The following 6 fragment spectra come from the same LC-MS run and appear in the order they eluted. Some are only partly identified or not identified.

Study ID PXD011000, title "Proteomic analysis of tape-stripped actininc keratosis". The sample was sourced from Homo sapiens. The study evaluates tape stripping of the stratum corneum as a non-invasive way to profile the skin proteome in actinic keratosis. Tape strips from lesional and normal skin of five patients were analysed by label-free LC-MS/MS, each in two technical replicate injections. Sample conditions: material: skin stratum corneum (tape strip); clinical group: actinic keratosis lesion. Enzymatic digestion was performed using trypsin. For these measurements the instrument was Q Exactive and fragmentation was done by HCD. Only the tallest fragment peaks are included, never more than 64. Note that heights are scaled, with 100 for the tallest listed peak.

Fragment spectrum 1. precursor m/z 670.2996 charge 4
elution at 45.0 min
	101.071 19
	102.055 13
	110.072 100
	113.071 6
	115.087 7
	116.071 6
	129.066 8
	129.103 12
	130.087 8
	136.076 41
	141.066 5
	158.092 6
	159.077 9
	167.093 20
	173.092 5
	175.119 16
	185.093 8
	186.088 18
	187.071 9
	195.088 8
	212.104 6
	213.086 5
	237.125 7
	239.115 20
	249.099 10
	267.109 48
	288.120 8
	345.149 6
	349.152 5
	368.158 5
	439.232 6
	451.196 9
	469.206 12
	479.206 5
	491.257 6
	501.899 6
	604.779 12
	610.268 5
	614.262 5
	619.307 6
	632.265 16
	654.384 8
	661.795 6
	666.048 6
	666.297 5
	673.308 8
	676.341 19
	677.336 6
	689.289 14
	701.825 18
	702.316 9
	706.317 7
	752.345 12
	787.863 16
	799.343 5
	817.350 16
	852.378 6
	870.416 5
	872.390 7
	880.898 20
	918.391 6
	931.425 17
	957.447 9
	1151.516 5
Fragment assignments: {"101.071": "immonium Q", "102.055": "immonium E", "110.072": "immonium H", "136.076": "immonium Y", "141.066": "int TG-H2O", "158.092": "y(1)-NH3", "159.077": "int TG", "167.093": "int GH-CO", "173.092": "int AT", "175.119": "y(1)", "186.088": "int GQ", "187.071": "int GE", "195.088": "int GH", "237.125": "y(4)-H2O++", "239.115": "a(2)", "249.099": "b(2)-H2O", "267.109": "b(2)", "288.120": "int TGE", "345.149": "b(6)++", "349.152": "int YGQ", "368.158": "b(3)", "451.196": "b(4)-H2O", "469.206": "b(4)", "479.206": "b(9)-H2O++", "491.257": "y(4)", "501.899": "y(14)+++", "604.779": "y(11)++", "614.262": "b(5)-H2O", "619.307": "y(5)", "632.265": "b(5)", "666.048": "parent-NH3++++", "666.297": "parent-NH3++++ 13C", "673.308": "y(12)++", "676.341": "y(6)", "689.289": "b(6)", "701.825": "y(13)++", "752.345": "y(14)++", "787.863": "y(15)++", "799.343": "b(7)-H2O", "817.350": "b(7)", "852.378": "y(16)++", "870.416": "y(8)", "872.390": "y(17)-NH3++", "880.898": "y(17)++", "918.391": "b(8)", "931.425": "y(18)++", "957.447": "y(9)", "1151.516": "y(10)"}
Best candidate: HETTYGQTGEATGHGH[Carbamidomethyl]SGHGQSTQR
Est. probability: 70%
Other contenders: HETTYGQTGEATGH[Carbamidomethyl]GHSGHGQSTQR, 15%
Too few site-determining ions to place the modification firmly.
Precursor neutral mass: 2677.169 Da

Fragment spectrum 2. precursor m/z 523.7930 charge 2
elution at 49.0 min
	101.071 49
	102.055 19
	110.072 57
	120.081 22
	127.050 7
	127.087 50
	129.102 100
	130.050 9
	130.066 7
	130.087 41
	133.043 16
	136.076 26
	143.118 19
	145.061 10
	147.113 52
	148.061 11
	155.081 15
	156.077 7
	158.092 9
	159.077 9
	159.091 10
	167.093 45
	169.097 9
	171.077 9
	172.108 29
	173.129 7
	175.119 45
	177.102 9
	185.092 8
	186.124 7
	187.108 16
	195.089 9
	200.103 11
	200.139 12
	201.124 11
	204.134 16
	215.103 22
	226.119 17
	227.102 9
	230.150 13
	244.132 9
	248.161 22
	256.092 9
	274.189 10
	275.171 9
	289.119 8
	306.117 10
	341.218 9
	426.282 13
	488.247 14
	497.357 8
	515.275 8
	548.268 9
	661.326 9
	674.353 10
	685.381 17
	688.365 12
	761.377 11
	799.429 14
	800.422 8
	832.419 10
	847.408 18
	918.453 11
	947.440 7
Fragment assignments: {"129.102": "y(1)-H2O", "130.087": "y(1)-NH3", "133.043": "immonium C(cam)", "147.113": "y(1)", "230.150": "y(2)-H2O", "248.161": "y(2)", "426.282": "b(3)", "515.275": "parent-NH3++", "685.381": "b(5)", "799.429": "b(6)"}
Best candidate: [Carbamidomethyl]-RVIVC[Carbamidomethyl]NTK
Est. probability: 60%
Other contenders: none
Precursor neutral mass: 1045.571 Da

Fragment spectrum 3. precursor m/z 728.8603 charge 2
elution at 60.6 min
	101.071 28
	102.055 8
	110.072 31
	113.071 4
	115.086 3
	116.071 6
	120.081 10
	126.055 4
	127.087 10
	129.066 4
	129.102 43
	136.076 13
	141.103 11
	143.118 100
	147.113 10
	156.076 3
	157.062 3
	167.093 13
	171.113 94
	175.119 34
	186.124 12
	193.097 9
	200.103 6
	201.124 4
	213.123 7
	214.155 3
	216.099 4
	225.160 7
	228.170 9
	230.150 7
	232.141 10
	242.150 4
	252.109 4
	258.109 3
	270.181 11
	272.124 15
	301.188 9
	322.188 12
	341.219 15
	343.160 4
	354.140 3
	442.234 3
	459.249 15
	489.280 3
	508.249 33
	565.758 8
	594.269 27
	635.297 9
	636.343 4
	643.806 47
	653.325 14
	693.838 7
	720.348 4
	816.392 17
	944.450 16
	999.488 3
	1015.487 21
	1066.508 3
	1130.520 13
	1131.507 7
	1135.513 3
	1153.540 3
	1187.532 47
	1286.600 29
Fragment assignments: {"101.071": "immonium Q", "110.072": "immonium H", "120.081": "immonium F", "136.076": "immonium Y", "143.118": "a(2)", "171.113": "b(2)", "175.119": "y(1)", "200.103": "int AQ", "270.181": "b(3)", "272.124": "int VGD", "322.188": "y(2)", "343.160": "int VGDA", "442.234": "b(5)", "459.249": "y(3)", "508.249": "y(7)++", "565.758": "y(8)++", "594.269": "y(9)++", "635.297": "y(10)-NH3++", "643.806": "y(10)++", "653.325": "y(4)", "720.348": "parent-NH3++", "816.392": "y(5)", "944.450": "y(6)", "1015.487": "y(7)", "1130.520": "y(8)", "1135.513": "b(10)", "1187.532": "y(9)", "1286.600": "y(10)"}
Best candidate: AVVGDAQYH[Carbamidomethyl]HFR
Est. probability: 75%
Other contenders: none
Precursor neutral mass: 1455.706 Da

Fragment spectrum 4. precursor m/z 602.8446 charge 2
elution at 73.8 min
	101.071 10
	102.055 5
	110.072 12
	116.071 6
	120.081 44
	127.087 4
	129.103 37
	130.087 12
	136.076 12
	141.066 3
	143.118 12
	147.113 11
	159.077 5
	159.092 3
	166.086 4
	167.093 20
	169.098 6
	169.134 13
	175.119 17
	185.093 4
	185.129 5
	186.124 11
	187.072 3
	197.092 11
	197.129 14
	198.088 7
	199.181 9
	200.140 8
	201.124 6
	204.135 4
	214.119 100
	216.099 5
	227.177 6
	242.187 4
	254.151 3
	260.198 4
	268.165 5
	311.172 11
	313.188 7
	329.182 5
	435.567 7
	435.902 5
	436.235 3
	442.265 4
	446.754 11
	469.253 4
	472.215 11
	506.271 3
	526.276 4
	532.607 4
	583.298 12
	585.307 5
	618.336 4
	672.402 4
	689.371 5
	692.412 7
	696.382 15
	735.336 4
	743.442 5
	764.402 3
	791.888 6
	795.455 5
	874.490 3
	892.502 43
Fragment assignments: {"110.072": "immonium H", "129.103": "y(1)-H2O", "130.087": "y(1)-NH3", "147.113": "y(1)", "169.134": "int VP-CO", "186.124": "a(2)", "197.092": "b(2)-NH3", "197.129": "int VP", "204.135": "y(2)", "214.119": "b(2)", "311.172": "int NVP", "313.188": "b(3)", "446.754": "y(9)++", "469.253": "y(4)", "526.276": "y(5)", "583.298": "y(6)", "618.336": "int PVIGGH[Carbamidomethyl]", "696.382": "y(7)", "795.455": "y(8)", "892.502": "y(9)"}
Best candidate: VNVPVIGGH[Carbamidomethyl]AGK
Est. probability: 70%
Other contenders: none
Precursor neutral mass: 1203.675 Da

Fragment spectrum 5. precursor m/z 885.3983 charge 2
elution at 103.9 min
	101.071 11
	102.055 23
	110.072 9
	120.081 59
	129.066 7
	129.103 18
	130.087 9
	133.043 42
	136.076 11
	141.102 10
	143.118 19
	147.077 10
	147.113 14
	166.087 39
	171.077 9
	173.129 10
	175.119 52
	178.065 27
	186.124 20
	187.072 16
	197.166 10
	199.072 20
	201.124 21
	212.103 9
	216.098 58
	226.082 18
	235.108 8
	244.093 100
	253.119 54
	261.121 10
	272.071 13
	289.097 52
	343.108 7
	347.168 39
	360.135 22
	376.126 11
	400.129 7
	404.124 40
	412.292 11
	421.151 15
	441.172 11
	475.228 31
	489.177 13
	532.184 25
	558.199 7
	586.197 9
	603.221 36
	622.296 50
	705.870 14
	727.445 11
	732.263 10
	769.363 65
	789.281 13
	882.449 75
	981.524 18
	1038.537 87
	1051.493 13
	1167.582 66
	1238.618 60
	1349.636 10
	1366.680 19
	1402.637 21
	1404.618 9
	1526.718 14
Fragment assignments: {"101.071": "immonium Q", "102.055": "immonium E", "120.081": "immonium F", "133.043": "immonium C(cam)", "175.119": "y(1)", "187.072": "int EG", "216.098": "a(2)", "226.082": "b(2)-H2O", "244.093": "b(2)", "289.097": "int C[Carbamidomethyl]Q", "347.168": "y(3)", "360.135": "int C[Carbamidomethyl]QA", "376.126": "a(3)", "404.124": "b(3)", "475.228": "y(4)", "489.177": "int EC[Carbamidomethyl]QA", "532.184": "b(4)", "586.197": "b(5)-NH3", "603.221": "b(5)", "622.296": "y(5)", "732.263": "b(6)", "769.363": "y(6)", "789.281": "b(7)", "882.449": "y(7)", "981.524": "y(8)", "1038.537": "y(9)", "1167.582": "y(10)", "1238.618": "y(11)", "1366.680": "y(12)", "1526.718": "y(13)"}
Best candidate: [Carbamidomethyl]-GEC[Carbamidomethyl]QAEGVLFFQGDR
Est. probability: 70%
Other contenders: none
Precursor neutral mass: 1768.782 Da

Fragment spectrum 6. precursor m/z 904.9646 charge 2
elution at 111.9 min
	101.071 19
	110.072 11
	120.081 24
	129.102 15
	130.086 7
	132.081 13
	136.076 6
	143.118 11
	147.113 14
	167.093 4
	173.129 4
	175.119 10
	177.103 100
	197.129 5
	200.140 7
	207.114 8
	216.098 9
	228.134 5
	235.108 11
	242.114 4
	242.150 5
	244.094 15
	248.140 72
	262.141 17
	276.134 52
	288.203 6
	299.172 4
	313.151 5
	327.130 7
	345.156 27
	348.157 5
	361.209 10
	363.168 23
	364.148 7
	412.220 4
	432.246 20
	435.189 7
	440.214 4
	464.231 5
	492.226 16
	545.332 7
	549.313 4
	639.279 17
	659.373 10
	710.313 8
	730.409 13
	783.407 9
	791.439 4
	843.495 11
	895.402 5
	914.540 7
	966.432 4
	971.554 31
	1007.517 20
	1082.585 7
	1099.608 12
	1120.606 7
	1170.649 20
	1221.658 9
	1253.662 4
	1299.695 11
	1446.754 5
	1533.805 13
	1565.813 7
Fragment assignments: {"101.071": "immonium Q", "120.081": "immonium F", "129.102": "y(1)-H2O", "130.086": "y(1)-NH3", "147.113": "y(1)", "177.103": "a(1)", "200.140": "int NI-CO", "207.114": "int SF-CO", "228.134": "int NI", "235.108": "int SF", "242.150": "int GAL", "248.140": "a(2)", "262.141": "y(2)", "276.134": "b(2)", "299.172": "int LAN", "345.156": "b(3)-H2O", "348.157": "int FEA", "361.209": "y(3)", "363.168": "b(3)", "364.148": "int SFE", "432.246": "y(4)", "435.189": "int ASFE", "492.226": "b(4)-H2O", "545.332": "y(5)", "639.279": "b(5)", "659.373": "y(6)", "710.313": "b(6)", "730.409": "y(7)", "843.495": "y(8)", "895.402": "b(8)", "914.540": "y(9)", "966.432": "b(9)", "971.554": "y(10)", "1082.585": "y(11)-NH3", "1099.608": "y(11)", "1170.649": "y(12)", "1299.695": "y(13)", "1446.754": "y(14)", "1533.805": "y(15)"}
Best candidate: [Carbamidomethyl]-FASFEAQGALANIAVDK
Est. probability: 70%
Other contenders: none
Precursor neutral mass: 1807.915 Da